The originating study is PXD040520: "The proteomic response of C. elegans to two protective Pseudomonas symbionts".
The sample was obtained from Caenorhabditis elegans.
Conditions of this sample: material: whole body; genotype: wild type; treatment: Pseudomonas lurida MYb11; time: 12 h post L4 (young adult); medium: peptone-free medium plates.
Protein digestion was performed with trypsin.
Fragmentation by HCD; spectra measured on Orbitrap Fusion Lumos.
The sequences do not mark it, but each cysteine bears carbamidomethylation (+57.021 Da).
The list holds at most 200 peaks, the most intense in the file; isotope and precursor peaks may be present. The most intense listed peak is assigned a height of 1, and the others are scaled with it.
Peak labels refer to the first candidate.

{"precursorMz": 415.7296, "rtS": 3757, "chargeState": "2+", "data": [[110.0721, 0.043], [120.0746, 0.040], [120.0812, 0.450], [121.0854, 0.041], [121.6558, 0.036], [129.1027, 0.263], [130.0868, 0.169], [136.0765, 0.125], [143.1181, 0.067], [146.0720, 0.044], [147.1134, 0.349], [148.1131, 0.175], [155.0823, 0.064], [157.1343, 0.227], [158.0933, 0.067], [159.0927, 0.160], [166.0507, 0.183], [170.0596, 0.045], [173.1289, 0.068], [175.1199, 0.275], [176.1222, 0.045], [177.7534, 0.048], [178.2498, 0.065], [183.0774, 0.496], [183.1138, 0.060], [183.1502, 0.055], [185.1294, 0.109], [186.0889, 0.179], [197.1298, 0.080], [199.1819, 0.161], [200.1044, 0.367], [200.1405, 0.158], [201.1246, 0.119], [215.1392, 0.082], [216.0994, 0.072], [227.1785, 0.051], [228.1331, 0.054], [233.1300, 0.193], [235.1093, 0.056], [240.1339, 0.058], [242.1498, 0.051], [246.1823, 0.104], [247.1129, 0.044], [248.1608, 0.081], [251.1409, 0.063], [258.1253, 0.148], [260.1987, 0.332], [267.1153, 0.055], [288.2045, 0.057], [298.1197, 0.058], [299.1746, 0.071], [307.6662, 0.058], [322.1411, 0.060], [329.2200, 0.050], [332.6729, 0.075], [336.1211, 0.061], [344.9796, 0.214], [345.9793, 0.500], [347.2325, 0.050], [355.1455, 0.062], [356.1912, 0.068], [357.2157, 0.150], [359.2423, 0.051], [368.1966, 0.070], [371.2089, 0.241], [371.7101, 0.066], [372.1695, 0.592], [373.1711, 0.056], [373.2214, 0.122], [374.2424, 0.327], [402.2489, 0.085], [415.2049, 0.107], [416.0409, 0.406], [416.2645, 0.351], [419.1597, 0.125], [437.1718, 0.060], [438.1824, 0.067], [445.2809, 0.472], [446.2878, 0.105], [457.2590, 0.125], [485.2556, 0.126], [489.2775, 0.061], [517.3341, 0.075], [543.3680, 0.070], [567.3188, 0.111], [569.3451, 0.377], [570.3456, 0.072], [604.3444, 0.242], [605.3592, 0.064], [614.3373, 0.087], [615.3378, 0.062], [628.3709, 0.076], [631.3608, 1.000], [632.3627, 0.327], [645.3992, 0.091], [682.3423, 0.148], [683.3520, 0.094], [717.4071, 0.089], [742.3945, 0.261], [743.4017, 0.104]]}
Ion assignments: 631.3608 y5 | 372.1695 internal-WAN | 183.0774 b2-NH3 | 445.2809 y4 | 200.1044 b2 | 147.1134 y1 | 260.1987 y2 | 374.2424 y3 | 632.3627 y5 iso1 | 129.1027 y1-H2O | 742.3945 y6-NH3 | 130.0868 y1-NH3 | 159.0927 immonium W | 357.2157 y3-NH3 | 485.2556 internal-WANL | 446.2878 y4 iso1 | 743.4017 y6-NH3 iso1 | 614.3373 y5-NH3 | 299.1746 internal-ANL | 615.3378 y5-NH3 iso1 | 373.1711 internal-WAN iso1
Proposed peptide: AQWANLK
Reliability: secure, 99%
Molecular formula: C38H59N11O10; Bond coverage: 5 of 6; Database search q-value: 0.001; From protein: Putative RNA polymerase II transcriptional coactivator (T13F2.2, Q94045); Location: 108-114; Observed mass: 829.445 Da; Residues the ladder does not order: A1-Q2